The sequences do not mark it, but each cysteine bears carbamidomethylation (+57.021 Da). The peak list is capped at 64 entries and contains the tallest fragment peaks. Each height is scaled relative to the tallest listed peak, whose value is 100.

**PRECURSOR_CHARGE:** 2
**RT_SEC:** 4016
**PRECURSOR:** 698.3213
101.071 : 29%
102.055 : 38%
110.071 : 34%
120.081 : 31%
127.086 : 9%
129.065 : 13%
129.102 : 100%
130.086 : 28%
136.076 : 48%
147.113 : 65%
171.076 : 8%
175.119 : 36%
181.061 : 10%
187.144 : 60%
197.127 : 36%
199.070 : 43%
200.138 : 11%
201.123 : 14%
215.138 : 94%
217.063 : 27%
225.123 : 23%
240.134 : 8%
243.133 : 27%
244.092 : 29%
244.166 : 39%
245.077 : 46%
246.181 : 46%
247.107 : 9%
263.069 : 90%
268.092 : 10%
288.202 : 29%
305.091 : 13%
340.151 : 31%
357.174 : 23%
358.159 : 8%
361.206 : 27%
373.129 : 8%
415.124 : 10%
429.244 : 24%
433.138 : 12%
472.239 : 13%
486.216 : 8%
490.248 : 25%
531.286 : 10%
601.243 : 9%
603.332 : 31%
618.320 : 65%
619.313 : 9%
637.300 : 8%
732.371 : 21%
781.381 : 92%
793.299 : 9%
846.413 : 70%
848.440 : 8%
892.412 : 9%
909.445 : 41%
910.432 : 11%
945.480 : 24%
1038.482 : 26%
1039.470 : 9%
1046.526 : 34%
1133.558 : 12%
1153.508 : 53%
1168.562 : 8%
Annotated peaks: [(101.071, "Imm-Q"), (102.055, "a1+"), (136.076, "Imm-Y"), (175.119, "y1+"), (215.138, "a2+"), (225.123, "b2-H2O+"), (243.133, "b2+"), (288.202, "y2+"), (340.151, "b3-H2O+"), (357.174, "int. NEL"), (358.159, "b3+"), (486.216, "int. LDEQ"), (531.286, "y4+"), (618.320, "y5+"), (781.381, "y6+"), (892.412, "y7-NH3+"), (909.445, "y7+"), (1038.482, "y8+"), (1153.508, "y9+")]
Putative peptide: ELDEQYSNELR - 0.99
Elemental formula: C58H90N16O24 | Calculated mass: 1394.6314 Da | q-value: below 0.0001 | Observed mass: 1394.628 Da

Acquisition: The sample originates from Mytilus edulis. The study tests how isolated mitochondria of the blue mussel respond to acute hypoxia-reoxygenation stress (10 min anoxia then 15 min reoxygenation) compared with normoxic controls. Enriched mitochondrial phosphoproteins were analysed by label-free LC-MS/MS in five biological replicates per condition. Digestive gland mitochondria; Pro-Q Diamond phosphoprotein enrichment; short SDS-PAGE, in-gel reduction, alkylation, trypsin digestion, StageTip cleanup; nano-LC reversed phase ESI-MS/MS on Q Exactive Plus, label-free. The sample: material: digestive gland mitochondria; extract: phosphoprotein enrichment; treatment: normoxic control. Protease for the digest: trypsin.